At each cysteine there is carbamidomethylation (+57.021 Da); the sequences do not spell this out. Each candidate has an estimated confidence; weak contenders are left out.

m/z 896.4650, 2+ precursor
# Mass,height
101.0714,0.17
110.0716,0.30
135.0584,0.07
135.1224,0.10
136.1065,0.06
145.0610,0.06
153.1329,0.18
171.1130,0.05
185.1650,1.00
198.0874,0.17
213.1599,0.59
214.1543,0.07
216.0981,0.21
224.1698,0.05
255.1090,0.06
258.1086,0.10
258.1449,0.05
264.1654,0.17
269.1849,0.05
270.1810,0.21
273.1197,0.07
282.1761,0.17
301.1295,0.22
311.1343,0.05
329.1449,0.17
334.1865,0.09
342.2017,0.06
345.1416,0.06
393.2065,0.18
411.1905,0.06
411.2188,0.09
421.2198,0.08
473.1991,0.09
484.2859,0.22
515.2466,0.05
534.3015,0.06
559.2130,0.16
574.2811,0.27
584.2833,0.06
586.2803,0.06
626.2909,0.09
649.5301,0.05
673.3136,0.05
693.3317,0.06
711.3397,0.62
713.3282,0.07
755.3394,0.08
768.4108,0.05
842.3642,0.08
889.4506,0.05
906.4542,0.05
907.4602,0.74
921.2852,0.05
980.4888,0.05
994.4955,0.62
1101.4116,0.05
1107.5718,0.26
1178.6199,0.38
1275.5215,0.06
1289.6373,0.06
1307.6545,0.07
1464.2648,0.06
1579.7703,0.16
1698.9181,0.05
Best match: VLGSQEALSPVHYEEK[Label:13C(6)] (confidence 0.99)
Mods: a heavy SILAC label on K16
Precursor error: +0.5 ppm
Share of listed intensity explained: 84%
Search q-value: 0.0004
From protein: Amine oxidase [flavin-containing] A (Maoa, Q64133)
Position in protein: 380-395
Measured neutral mass: 1790.915 Da
Ions assigned:
ion	m/z
immonium Q	101.0714
immonium H	110.0716
y1-H2O	135.1224
y1-NH3	136.1065
internal GS	145.0610
y1	153.1329
internal LG	171.1130
a2	185.1650
internal SQ-H2O	198.0874
b2	213.1599
internal SQ	216.0981
internal GSQ-H2O	255.1090
internal QE	258.1086
internal LGS	258.1449
y2-H2O	264.1654
b3	270.1810
internal GSQ	273.1197
y2	282.1761
internal HY	301.1295
internal QEA-H2O	311.1343
internal QEA	329.1449
internal PVH	334.1865
internal SQE	345.1416
y3-H2O	393.2065
y3	411.2188
internal SPVH	421.2198
internal HYEE	559.2130
y4	574.2811
internal PVHYE	626.2909
y5-H2O	693.3317
y5	711.3397
internal PVHYEE	755.3394
y7-H2O	889.4506
y7	907.4602
y8	994.4955
y9	1107.5718
y10	1178.6199
y11-H2O	1289.6373
y11	1307.6545
y14	1579.7703

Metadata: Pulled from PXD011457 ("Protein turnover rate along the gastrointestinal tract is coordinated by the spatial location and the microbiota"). Sample from Mus musculus. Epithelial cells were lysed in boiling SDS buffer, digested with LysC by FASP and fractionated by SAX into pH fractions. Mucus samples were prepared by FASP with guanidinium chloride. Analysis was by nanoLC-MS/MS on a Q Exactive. Sample details: treatment: germ-free. Precursors were fragmented using HCD.